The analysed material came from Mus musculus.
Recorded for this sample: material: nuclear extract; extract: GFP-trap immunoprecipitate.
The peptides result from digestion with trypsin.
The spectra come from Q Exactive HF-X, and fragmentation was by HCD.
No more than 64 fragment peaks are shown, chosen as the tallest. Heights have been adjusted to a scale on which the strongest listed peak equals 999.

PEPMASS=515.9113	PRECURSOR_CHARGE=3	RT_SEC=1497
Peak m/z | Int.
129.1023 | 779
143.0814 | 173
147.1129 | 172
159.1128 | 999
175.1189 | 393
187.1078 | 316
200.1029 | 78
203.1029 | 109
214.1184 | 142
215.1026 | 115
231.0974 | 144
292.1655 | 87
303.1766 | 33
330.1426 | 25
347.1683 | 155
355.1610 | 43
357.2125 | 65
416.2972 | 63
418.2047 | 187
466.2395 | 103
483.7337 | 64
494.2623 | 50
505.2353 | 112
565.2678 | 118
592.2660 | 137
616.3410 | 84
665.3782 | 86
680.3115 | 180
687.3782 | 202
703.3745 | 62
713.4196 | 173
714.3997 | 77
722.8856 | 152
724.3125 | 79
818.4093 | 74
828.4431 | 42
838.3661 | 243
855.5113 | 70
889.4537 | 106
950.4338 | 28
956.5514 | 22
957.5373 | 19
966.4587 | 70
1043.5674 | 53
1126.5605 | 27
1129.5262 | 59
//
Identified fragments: 175.1189 y1 +R, 303.1766 y2 +Q, 466.2395 y3 +Y, 838.3661 y6 +NEE, 966.4587 y7 +K, 483.7337 y7^2, 1129.5262 y8 +Y, 565.2678 y8^2, 680.3115 y10^2 +TE, 187.1078 b2 +SV, 159.1128 a2, 203.1029 internal TE-CO, 231.0974 internal TE, 292.1655 internal YK
Shortlist: {"SVTEYKNEEYQR": "almost certain"}
Formula: C66H100N18O25; Theoretical neutral mass: 1544.7107 Da; Precursor mass error: +0.9 ppm; Matched intensity: 44%; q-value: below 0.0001; From protein: YTH domain-containing protein 1 (Ythdc1, E9Q5K9); Protein positions: 91-102
Another precursor seems to contribute: AAAMANNLQK, charge 2, m/z 516.27; its peaks: 143.0814 b2, 147.1129 y1, 214.1184 b3, 616.3410 y5, 687.3782 y6, 889.4537 y8